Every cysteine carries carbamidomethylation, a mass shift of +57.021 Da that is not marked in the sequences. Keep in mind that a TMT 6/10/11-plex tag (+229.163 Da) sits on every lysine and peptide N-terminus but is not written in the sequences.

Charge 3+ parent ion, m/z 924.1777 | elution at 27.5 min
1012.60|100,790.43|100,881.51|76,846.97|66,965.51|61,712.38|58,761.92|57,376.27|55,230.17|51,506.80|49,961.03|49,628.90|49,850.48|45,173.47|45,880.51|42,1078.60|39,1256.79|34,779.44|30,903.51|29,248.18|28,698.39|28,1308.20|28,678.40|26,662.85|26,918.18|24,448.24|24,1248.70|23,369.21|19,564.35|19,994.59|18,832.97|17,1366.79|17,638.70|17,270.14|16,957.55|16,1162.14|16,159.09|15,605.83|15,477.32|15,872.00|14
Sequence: W(diox)FKEEGGVVGILDATNSTK (prob. 90%)
Share of listed intensity explained: 57%
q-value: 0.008
From protein: fructose-2,6-bisphosphate 2-phosphatase (CTHT_0000660, G0RYV0)
Residues: 93-111
Organism: Chaetomium thermophilum
Neutral mass: 2769.511 Da
Residues the ladder does not order: F2-E5, N16-S17
Interpreted peaks: 790.43: b10^2+, 846.97: b11^2+, 965.51: y7, 712.38: b8^2+, 761.92: b9^2+, 376.27: y1, 230.17: intact tag, 961.03: b13^2+, 850.48: y6, 1078.60: y8, 779.44: y5, 903.51: b12^2+, 678.40: y4, 662.85: b7^2+, 918.18: parent-H2O^3+, 448.24: b1, 1248.70: y10, 1162.14: y18^2+, 159.09: immonium W, 605.83: b5^2+, 477.32: y2

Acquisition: The sample comes from Thermochaetoides thermophila. Sample conditions: strain: CGMCC 3.17990; material: mycelium; medium: CCM medium; time: 3 days growth; temperature: 30, 50 and 55 °C mixed in one TMT set; fraction: 8. Protein digestion was performed with trypsin. The spectra come from Q Exactive Plus, and fragmentation was by HCD.